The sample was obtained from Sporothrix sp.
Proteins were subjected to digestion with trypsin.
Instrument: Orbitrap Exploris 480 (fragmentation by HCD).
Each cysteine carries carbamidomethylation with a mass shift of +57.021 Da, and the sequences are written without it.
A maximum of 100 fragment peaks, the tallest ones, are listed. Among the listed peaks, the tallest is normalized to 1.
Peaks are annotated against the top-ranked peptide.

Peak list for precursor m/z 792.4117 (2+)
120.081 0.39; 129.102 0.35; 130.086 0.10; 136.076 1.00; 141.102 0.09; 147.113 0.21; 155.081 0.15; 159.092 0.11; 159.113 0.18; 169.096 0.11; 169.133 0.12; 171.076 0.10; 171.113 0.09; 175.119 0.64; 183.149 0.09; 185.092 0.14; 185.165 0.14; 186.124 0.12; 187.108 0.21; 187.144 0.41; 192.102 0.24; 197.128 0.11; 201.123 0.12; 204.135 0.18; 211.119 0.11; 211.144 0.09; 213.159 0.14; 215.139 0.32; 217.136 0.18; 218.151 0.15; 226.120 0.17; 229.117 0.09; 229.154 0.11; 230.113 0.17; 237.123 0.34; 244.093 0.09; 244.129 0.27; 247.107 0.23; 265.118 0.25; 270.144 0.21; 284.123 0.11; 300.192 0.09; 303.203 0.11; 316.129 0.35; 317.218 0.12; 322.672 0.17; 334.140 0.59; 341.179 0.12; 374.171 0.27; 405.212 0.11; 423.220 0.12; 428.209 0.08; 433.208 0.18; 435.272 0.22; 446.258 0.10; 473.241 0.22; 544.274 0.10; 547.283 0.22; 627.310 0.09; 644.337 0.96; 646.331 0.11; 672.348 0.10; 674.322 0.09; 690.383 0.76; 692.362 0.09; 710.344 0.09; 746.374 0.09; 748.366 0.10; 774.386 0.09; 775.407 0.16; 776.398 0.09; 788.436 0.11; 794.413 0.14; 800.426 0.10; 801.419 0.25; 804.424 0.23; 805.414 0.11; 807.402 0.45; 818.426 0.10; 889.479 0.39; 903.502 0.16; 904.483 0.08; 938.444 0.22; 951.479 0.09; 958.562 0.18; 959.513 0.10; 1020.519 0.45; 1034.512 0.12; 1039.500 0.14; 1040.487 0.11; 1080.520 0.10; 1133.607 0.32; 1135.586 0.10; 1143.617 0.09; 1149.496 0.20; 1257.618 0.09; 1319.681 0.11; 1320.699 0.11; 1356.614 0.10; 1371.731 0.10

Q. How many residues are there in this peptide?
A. Length: 14 residues.

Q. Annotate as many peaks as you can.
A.
m/z 147.11: y1
m/z 218.15: y2
m/z 317.22: y3
m/z 446.26: y4
m/z 690.38: y6
m/z 889.48: y8
m/z 1020.52: y9
m/z 1133.61: y10
m/z 265.12: b2
m/z 129.10: y1-H2O
m/z 130.09: y1-NH3
m/z 201.12: y2-NH3
m/z 300.19: y3-NH3
m/z 800.43: y7-H2O
m/z 801.42: y7-NH3
m/z 247.11: b2-H2O
m/z 334.14: b3-H2O
m/z 433.21: b4-H2O
m/z 748.37: b7-H2O
m/z 237.12: a2
m/z 374.17: internal PFE
m/z 473.24: internal PFEV
m/z 544.27: internal PFEVA
m/z 120.08: immonium F
m/z 136.08: immonium Y

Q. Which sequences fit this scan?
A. YTSVLMAQPFEVAK
Confidence: high, 99%
Probable co-eluting peptide: KDLYGNIVMSGGTTMYPGLSDR/3 at m/z 792.38, with y1 175.12, b2 244.13, y5 547.28, y6 644.34, b7 804.42, y7 807.40, y8 938.44